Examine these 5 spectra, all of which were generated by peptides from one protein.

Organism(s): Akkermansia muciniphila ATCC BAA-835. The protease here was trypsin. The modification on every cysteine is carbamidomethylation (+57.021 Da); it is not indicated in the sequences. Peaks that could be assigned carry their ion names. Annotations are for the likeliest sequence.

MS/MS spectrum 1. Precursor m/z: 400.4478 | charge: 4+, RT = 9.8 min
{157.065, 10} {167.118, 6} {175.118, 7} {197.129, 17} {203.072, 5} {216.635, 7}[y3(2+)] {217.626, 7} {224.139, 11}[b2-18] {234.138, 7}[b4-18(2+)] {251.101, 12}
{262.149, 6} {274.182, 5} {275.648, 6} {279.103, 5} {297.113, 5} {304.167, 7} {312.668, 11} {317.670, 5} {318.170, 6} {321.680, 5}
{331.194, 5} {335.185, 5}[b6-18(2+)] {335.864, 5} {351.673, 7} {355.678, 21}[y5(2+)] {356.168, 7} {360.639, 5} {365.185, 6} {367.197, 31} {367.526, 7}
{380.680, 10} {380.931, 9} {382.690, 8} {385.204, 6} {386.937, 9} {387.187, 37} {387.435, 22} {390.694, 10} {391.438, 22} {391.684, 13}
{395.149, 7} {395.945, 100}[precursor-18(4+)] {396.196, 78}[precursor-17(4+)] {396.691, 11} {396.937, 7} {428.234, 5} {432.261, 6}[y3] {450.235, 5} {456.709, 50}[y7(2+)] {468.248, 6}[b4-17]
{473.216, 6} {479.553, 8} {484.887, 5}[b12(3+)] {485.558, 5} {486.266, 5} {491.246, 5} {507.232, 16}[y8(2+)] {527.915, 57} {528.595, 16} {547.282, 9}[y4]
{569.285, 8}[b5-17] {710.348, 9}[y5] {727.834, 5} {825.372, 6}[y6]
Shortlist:
1. QIKDTTSDYDREK (confidence 0.99)

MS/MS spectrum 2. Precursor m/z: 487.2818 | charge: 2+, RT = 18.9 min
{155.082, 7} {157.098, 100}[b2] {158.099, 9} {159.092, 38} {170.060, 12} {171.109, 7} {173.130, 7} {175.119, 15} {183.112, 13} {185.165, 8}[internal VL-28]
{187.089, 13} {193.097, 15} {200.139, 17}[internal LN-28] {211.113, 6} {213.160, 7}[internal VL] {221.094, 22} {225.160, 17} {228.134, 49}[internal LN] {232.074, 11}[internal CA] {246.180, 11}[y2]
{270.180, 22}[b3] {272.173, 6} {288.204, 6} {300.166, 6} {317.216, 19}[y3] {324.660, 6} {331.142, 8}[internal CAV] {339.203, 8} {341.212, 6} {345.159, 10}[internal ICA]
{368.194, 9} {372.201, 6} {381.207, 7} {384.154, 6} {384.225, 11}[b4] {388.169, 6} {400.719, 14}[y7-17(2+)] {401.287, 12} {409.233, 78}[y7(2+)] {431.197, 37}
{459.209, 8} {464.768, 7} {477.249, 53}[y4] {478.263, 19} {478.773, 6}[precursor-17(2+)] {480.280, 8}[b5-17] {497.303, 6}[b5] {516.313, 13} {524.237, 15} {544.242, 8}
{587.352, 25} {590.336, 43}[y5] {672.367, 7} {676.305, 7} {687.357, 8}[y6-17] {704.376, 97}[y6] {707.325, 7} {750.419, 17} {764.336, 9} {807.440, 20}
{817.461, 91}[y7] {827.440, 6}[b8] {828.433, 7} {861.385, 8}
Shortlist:
1. GVLNICAVK (confidence 0.99)

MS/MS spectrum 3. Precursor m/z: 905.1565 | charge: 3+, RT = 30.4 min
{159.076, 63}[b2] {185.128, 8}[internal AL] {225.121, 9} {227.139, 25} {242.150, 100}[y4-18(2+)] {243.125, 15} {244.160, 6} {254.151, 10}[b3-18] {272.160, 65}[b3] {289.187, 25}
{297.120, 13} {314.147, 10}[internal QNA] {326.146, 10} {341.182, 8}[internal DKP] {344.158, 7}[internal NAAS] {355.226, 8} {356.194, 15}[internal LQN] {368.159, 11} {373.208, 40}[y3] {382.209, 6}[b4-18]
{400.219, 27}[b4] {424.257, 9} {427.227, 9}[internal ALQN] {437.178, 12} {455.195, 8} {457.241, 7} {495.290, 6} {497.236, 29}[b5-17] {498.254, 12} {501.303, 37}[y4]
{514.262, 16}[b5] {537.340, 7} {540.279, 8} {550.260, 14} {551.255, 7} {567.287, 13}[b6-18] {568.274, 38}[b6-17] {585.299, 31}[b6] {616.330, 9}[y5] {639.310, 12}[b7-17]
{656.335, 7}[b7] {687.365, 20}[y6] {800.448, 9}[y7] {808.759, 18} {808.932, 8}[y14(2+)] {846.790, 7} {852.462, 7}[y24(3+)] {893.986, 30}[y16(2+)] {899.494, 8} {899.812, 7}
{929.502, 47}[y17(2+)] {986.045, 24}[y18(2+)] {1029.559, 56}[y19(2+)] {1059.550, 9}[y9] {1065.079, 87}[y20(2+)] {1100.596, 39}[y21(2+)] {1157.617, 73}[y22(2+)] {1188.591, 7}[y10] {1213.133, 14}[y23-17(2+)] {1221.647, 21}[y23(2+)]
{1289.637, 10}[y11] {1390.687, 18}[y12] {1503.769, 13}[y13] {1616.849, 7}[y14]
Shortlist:
1. SALQNAASIAGLLLTTECVIADKPEK (confidence 0.99)

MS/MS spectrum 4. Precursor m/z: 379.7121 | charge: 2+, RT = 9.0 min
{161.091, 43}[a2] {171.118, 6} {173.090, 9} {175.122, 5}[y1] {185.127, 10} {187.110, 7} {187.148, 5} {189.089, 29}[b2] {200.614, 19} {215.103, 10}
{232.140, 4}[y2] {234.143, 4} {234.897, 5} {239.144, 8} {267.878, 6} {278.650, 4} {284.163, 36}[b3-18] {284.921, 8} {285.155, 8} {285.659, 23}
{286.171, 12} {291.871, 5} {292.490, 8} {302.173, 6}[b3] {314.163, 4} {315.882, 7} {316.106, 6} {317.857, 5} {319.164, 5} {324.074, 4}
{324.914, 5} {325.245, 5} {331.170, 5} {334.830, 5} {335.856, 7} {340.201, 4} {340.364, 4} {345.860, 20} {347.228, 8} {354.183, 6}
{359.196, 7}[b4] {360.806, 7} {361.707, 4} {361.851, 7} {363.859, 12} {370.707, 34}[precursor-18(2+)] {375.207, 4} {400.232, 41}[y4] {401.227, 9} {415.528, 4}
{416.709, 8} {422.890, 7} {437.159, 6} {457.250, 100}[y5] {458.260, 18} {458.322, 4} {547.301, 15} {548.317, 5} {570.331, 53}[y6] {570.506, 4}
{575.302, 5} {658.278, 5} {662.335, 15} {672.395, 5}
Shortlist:
1. STLGPAGR (confidence 0.90)

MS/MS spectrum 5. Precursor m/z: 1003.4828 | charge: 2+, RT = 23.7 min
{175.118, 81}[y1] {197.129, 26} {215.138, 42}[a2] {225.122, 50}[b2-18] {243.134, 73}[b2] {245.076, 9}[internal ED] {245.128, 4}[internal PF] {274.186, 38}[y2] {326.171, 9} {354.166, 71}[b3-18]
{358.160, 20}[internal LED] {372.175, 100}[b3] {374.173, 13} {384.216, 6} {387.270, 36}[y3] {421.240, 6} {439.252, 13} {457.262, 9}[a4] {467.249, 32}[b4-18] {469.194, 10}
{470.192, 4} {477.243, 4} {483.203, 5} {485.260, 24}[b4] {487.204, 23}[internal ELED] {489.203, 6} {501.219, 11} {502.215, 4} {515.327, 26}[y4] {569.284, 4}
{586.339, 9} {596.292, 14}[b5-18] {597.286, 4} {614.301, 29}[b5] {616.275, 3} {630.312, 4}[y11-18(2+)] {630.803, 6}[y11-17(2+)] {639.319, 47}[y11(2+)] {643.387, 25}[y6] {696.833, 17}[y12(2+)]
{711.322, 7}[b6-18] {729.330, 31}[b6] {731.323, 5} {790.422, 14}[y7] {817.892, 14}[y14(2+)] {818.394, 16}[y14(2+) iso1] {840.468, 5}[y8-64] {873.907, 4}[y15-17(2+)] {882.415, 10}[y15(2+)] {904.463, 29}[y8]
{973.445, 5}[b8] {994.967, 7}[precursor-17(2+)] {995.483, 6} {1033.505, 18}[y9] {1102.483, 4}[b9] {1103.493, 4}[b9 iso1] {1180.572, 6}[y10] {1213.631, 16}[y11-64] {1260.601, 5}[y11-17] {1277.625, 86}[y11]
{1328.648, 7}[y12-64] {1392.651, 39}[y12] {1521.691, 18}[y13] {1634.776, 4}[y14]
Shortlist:
1. EIELEDPFENM(+15.99)GAQLVR (confidence 0.99)

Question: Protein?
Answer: Chaperonin GroEL (groEL, B2UKV8).

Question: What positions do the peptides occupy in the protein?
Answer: STLGPAGR (28-35), EIELEDPFENMGAQLVR (58-74), GVLNICAVK (268-276), QIKDTTSDYDREK (351-363), SALQNAASIAGLLLTTECVIADKPEK (501-526).

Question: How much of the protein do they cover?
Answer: 73/550 residues (13%).